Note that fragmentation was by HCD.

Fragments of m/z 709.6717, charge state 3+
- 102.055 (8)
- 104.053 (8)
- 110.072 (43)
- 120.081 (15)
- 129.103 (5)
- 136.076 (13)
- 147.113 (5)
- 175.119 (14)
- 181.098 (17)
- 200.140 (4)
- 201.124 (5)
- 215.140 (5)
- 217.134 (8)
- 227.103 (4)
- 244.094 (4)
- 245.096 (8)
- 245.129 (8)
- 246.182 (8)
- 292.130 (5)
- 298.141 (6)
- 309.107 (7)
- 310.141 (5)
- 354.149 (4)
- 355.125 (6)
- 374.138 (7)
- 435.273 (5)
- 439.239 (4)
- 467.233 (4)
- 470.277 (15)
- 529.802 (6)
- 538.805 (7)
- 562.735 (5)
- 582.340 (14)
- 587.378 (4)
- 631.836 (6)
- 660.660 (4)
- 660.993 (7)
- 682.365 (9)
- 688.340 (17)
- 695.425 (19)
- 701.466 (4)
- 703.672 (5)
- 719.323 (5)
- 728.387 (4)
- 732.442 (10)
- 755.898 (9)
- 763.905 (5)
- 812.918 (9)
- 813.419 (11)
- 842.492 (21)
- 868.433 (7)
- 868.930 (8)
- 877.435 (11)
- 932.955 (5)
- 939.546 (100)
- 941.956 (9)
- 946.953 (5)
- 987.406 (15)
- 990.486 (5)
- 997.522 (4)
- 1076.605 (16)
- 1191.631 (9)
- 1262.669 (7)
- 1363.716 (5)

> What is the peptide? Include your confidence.
M[Oxidation]PEENFTADHPFLFFIR
Confidence: near certain

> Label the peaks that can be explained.
102.06 is immonium E, 104.05 is immonium M, 110.07 is immonium H, 120.08 is immonium F, 175.12 is y1+, 181.10 is b2-CH4SO+, 217.13 is internal-PF-CO, 227.10 is internal-PE, 244.09 is internal-EN, 245.10 is b2+, 245.13 is internal-PF, 310.14 is b3-CH4SO+, 374.14 is b3+, 435.27 is y3+, 470.28 is y7++, 538.81 is y8++, 582.34 is y4+, 631.84 is y10++, 660.66 is y16+++, 660.99 is y16+++ 13C, 682.37 is y11++, 688.34 is precursor-CH4SO+++, 695.43 is y5+, 703.67 is precursor-H2O+++, 755.90 is y12++, 812.92 is y13++, 813.42 is y13++ 13C, 842.49 is y6+, 868.43 is y14-H2O++, 868.93 is y14-NH3++, 877.44 is y14++, 932.96 is y15-H2O++, 939.55 is y7+, 941.96 is y15++, 987.41 is b9-CH4SO+, 990.49 is y16++, 1076.61 is y8+, 1191.63 is y9+, 1262.67 is y10+, 1363.72 is y11+